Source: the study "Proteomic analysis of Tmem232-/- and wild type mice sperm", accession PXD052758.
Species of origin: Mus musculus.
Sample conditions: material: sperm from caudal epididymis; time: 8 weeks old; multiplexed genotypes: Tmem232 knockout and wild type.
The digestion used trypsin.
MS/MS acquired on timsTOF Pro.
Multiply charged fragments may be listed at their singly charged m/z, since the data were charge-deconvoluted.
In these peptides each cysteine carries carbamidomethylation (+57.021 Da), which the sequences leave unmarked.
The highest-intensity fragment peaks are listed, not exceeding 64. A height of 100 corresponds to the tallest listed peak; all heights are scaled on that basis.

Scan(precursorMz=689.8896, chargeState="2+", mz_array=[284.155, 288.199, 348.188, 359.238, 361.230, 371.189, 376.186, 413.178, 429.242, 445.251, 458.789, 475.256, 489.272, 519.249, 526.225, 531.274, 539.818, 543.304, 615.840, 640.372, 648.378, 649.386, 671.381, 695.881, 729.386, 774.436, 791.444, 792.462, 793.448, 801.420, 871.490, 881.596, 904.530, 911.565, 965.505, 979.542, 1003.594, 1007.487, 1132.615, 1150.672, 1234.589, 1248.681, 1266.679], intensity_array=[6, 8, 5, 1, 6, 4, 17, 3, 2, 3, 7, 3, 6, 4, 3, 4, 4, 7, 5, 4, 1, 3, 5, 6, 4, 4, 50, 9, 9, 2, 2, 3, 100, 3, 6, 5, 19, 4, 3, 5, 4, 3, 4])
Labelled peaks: 288.199: y2, 359.238: y3, 791.444: y7, 904.530: y8, 1003.594: y9, 1150.672: y10, 376.186: b3, 475.256: b4, 1248.681: y11-17, 671.381: b6-18, 871.490: b8-18, 348.188: a3
First choice: LDFVLTSLMALR (confidence 0.99)
Modified residues: none
Theoretical neutral mass: 1377.7690 Da
Error: -3.2 ppm
Matched intensity: 61%
Bonds covered: 6 of 11
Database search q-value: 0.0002
Source protein: Regulator of microtubule dynamics protein 3 (Rmdn3, Q3UJU9)
Position in protein: 94-105
Protein's organism: Mus musculus